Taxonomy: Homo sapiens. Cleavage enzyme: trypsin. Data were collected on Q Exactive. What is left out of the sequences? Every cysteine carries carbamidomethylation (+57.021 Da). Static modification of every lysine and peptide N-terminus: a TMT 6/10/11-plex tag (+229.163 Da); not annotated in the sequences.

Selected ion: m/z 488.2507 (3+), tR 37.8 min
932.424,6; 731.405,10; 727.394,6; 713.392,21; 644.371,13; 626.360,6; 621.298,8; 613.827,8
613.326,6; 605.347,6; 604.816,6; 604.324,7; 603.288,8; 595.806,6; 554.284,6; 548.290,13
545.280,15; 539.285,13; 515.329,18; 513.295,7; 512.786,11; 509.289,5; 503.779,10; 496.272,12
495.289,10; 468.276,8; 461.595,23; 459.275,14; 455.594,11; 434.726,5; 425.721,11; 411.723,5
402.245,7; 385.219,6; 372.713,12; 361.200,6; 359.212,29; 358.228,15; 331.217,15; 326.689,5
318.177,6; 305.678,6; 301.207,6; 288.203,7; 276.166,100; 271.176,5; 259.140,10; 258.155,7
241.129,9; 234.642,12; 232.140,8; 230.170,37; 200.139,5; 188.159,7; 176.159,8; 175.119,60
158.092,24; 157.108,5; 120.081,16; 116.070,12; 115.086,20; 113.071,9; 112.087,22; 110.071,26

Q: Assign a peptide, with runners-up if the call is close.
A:
1. EHRS[+79.9663]ELNLR - 0.99

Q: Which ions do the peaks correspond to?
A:
110.071: H immonium
112.087: R-NH3 immonium
157.108: y1-H2O
158.092: y1-NH3
175.119: y1
230.170: whole tag
271.176: y2-NH3
288.203: y2
318.177: b3-NH3++
326.689: b3++
331.217: a1
359.212: b1
361.200: b4-H3PO4++
385.219: y3-NH3
402.245: y3
425.721: b5-H3PO4++
455.594: p-H3PO4+++
468.276: a2
496.272: b2
503.779: y8-H3PO4++
515.329: y4
539.285: b7-H3PO4++
626.360: y5-H2O
644.371: y5
713.392: y6-H3PO4

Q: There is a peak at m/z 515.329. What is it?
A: For m/z 515.329, the assignment is y4: the last 4 residues (LNLR), charge 1+.

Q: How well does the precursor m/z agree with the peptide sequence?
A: Calculated m/z 488.2504 implies an error of +0.7 ppm.

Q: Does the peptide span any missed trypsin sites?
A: The sequence shows 1: after R3.

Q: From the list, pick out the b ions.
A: b1, b2 and b3.